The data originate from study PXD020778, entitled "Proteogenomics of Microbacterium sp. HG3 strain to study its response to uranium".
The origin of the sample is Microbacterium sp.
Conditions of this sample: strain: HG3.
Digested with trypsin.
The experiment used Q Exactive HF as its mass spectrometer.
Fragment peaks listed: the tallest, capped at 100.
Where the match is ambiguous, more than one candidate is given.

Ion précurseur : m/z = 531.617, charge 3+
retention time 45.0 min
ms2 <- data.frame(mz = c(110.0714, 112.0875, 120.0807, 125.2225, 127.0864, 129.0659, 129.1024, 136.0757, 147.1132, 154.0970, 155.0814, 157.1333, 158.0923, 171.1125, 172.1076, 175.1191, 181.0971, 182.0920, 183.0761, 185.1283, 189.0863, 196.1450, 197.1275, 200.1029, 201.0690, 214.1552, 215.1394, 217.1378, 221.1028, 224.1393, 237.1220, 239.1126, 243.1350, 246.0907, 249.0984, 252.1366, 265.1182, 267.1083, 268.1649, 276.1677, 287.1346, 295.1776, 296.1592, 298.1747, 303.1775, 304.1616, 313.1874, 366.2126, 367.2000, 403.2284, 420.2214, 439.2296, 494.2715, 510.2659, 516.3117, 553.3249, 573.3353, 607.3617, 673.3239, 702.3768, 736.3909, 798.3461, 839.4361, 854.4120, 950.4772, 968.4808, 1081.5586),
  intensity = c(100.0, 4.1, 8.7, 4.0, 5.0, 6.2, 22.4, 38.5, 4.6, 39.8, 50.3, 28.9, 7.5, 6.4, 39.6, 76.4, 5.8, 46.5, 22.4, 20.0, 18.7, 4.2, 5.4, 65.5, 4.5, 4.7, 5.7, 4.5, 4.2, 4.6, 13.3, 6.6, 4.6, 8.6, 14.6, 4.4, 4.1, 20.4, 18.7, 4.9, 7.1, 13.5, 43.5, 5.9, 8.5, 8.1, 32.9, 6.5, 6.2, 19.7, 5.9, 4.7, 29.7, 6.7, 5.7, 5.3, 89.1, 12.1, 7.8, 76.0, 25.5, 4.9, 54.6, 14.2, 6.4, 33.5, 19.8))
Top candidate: QALAQLEHEGLVER 0.99
Modified residues: none; Molecular formula: C68H113N21O23; Theoretical neutral mass: 1591.8318 Da; Observed mass: 1591.829 Da; Residues the ladder does not order: Q1-A2, A4-Q5
Fragment annotation:
110.0714 immonium H
112.0875 immonium R-NH3
157.1333 internal AL-CO
158.0923 y1-NH3
171.1125 internal GL
172.1076 a2
175.1191 y1
182.0920 b2-H2O
183.0761 b2-NH3
185.1283 internal AL
200.1029 b2
215.1394 internal LE-CO
239.1126 internal EH-CO
243.1350 internal LE
249.0984 internal EH-H2O
267.1083 internal EH
287.1346 y2-NH3
295.1776 b3-H2O
296.1592 b3-NH3
304.1616 y2
313.1874 b3
366.2126 b4-H2O
367.2000 b4-NH3
403.2284 y3
420.2214 y7++
494.2715 b5-H2O
516.3117 y4
573.3353 y5
607.3617 b6-H2O
702.3768 y6
736.3909 b7-H2O
839.4361 y7
950.4772 y8-H2O
968.4808 y8
1081.5586 y9